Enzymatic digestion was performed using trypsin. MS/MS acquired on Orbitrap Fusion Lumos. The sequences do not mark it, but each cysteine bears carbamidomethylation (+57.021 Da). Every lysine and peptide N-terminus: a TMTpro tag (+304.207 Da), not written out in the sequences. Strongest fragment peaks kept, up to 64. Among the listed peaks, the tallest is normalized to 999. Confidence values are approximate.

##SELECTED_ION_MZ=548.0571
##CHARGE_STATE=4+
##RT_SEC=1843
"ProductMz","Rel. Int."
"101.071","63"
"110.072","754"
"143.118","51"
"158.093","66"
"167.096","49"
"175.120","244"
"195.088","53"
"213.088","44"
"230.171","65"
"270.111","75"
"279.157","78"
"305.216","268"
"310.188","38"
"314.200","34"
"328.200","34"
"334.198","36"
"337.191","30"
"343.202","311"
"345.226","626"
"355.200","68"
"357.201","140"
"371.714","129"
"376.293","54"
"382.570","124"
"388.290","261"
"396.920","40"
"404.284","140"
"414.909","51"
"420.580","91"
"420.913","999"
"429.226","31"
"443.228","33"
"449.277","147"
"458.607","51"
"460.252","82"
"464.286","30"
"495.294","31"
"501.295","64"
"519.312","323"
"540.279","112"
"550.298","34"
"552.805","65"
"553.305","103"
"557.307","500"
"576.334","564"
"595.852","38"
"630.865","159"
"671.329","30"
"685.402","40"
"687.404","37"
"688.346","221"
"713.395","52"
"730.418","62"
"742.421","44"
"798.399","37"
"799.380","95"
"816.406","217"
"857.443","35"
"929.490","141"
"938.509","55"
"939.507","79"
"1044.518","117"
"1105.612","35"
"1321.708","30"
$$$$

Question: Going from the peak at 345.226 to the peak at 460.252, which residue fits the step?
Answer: The interval measures 115.026 and matches aspartate (D), residue mass 115.027.

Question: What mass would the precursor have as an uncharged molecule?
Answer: Result 2188.199 Da; calc: (m/z − 1.00728) × 4.

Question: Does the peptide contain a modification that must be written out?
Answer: Modifications to report: none.

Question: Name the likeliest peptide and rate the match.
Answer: VDGHKDIQMPDGIR
Est. probability: 99%
Runners-up: none

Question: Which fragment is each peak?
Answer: 175.120: y1 | 345.226: y3 | 460.252: y4 | 557.307: y5 | 279.157: y5 2+ | 688.346: y6 | 816.406: y7 | 929.490: y8 | 1044.518: y9 | 404.284: b1 | 519.312: b2 | 576.334: b3 | 713.395: b4 | 357.201: b4 2+ | 382.570: b5 3+ | 630.865: b6 2+ | 420.913: b6 3+ | 687.404: b7 2+ | 458.607: b7 3+ | 501.295: b8 3+ | 158.093: y1-NH3 | 328.200: y3-NH3 | 443.228: y4-NH3 | 540.279: y5-NH3 | 798.399: y7-H2O | 799.380: y7-NH3 | 376.293: a1 | 685.402: a4 | 195.088: GH internal | 213.088: PD internal | 270.111: PDG internal | 742.421: DGHK internal | 101.071: immonium Q | 110.072: immonium H | 305.216: tag ion

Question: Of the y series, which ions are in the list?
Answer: y1, y3, y4, y5, y6, y7, y8 and y9.

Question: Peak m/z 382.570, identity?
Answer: The ion at m/z 382.570 is b5 3+, corresponding to the first 5 residues (VDGHK), charge 3+.

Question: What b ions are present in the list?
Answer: b1, b2, b3, b4, b5, b6, b7 and b8.

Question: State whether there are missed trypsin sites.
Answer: 1 (after K5).